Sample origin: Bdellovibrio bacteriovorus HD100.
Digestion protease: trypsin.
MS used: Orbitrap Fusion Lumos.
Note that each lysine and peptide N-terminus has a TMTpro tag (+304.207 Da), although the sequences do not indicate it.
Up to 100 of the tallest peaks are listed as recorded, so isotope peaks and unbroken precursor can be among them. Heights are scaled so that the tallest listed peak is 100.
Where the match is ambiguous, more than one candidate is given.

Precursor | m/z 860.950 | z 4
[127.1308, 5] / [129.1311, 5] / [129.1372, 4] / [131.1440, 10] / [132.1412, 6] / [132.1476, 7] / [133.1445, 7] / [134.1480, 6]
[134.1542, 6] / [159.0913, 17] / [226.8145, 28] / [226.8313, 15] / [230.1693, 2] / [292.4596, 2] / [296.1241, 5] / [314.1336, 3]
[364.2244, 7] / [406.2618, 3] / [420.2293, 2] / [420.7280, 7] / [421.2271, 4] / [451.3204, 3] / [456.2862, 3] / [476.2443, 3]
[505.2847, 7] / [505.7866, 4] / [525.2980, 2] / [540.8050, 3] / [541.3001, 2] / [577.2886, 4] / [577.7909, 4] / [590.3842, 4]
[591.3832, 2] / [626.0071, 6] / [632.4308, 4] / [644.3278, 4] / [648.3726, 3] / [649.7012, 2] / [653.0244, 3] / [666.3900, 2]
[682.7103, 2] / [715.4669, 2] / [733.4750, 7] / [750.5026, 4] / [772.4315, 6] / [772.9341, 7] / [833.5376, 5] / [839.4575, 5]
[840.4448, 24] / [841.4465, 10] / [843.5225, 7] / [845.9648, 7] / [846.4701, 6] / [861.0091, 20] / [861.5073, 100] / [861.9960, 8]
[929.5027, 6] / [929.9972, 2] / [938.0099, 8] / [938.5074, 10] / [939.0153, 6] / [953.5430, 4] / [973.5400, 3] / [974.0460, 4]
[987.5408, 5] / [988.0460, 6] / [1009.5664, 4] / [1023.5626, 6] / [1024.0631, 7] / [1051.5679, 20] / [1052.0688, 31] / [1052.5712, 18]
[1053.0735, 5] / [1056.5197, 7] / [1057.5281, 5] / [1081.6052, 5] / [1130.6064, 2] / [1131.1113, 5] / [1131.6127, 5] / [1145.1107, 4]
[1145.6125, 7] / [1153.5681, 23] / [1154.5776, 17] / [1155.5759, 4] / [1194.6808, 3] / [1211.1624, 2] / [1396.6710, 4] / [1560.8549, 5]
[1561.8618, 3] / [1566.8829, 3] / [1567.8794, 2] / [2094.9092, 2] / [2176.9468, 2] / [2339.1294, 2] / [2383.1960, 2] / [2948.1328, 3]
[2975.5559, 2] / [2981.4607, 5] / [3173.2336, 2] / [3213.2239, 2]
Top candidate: TALHLATYRPDFPSVAGWPSEPVANFHR (almost certain, 99%)
Modified residues: only the fixed ones
Chemical formula: C153[13C]7H235N41[15N]2O42
Matched intensity: 51%
Backbone bonds with an ion: 15 of 27
Protein: Cytochrome c domain-containing protein (Bd1159, Q6MNS8)
Protein positions: 372-399
Species: Bdellovibrio bacteriovorus
Stretches of unproven order: A2-L3, L5-A6, T7-R9, P10-D11, P13-S14, S20-E21, P22-V23, A24-R28
Fragment ions:
1052.07 → b17(2+) isotope
840.44 → y7
1153.57 → y10
1051.57 → b17(2+)
1052.57 → b17(2+) 2nd isotope
1154.58 → y10 isotope
159.09 → Imm-W
938.51 → b14(2+) isotope
131.14 → reporter ion
841.45 → y7 isotope
938.01 → b14(2+)
772.93 → b11(2+) isotope
364.22 → b4(2+)
845.96 → b12(2+)
133.14 → reporter ion
132.15 → reporter ion
1056.52 → y9
420.73 → y7(2+)
134.15 → reporter ion
134.15 → reporter ion
132.14 → reporter ion
939.02 → b14(2+) 2nd isotope
846.47 → b12(2+) isotope
988.05 → b15(2+) isotope
929.50 → b14-NH3(2+)
772.43 → b11(2+)
296.12 → internal PSE-H2O
129.13 → reporter ion
127.13 → reporter ion
1053.07 → b17(2+) 3rd isotope
1057.53 → y9 isotope
987.54 → b15(2+)
129.14 → reporter ion
577.29 → y10(2+)
421.23 → y7(2+) isotope
1155.58 → y10 2nd isotope
590.38 → b3
644.33 → y5
1396.67 → y12
577.79 → y10(2+) isotope
456.29 → b6(2+)
476.24 → y8-H2O(2+)
314.13 → internal PSE
406.26 → b1
930.00 → b14-NH3(2+) isotope
666.39 → b9(2+)
591.38 → b3 isotope